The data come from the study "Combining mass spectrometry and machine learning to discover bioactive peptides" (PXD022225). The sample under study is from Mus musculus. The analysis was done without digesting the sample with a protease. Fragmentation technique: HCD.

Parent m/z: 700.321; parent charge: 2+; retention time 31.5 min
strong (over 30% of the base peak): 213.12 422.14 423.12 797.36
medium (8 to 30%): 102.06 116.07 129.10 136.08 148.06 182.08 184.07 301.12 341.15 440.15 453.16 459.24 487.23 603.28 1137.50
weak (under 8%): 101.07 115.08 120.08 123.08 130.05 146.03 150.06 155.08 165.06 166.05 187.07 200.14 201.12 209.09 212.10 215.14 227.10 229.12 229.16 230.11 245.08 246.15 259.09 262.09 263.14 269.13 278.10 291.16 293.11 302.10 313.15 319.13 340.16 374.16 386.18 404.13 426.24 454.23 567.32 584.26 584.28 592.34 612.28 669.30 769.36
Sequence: NRDPEGQPGGELM 99%
PTMs: none; Molecular formula: C56H90N18O22S; Calculated monoisotopic mass: 1398.6198 Da; Observed mass: 1398.627 Da; Order not shown by the fragments: N1-D3, P4-E5, P8-E11
Fragment ions:
Q immonium	101.07
E immonium	102.06
y1	150.06
y2	263.14
b3	386.18
a5	584.28
y6	603.28
b5	612.28
b6	669.30
a7	769.36
b7	797.36
b11	1137.50